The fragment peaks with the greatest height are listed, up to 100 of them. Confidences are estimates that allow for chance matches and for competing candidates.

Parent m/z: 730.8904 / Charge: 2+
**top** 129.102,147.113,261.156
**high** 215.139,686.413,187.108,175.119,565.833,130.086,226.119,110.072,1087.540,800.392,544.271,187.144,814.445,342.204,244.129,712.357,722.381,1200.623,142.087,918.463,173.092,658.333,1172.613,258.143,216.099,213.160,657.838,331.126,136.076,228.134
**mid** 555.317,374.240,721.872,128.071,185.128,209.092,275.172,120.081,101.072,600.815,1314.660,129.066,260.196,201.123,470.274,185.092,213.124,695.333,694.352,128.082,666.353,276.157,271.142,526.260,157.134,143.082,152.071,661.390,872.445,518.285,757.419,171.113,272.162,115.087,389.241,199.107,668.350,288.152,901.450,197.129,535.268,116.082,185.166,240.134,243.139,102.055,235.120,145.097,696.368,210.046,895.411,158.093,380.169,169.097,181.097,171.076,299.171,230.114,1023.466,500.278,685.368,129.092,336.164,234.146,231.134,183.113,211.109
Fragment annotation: 147.113: y1+ | 261.156: y2+ | 374.240: y3+ | 661.390: y5+ | 565.833: y9++ | 216.099: b2+ | 331.126: b3+ | 685.368: b6+ | 800.392: b7+ | 1087.540: b9+ | 544.271: b9++ | 1200.623: b10+ | 600.815: b10++ | 1314.660: b11+ | 657.838: b11++ | 129.102: y1-H2O+ | 130.086: y1-NH3+ | 244.129: y2-NH3+ | 535.268: b9-H2O++ | 722.381: precursor-NH3++ | 470.274: internal DVRV
Best candidate: TNDVRVDTK(cm)LNK (moderate)

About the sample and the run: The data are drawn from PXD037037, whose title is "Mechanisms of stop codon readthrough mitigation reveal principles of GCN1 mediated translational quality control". Species in the dataset: Caenorhabditis elegans and Homo sapiens. The peptides result from digestion with trypsin. The instrument in this experiment was Q Exactive HF; ions were fragmented by HCD.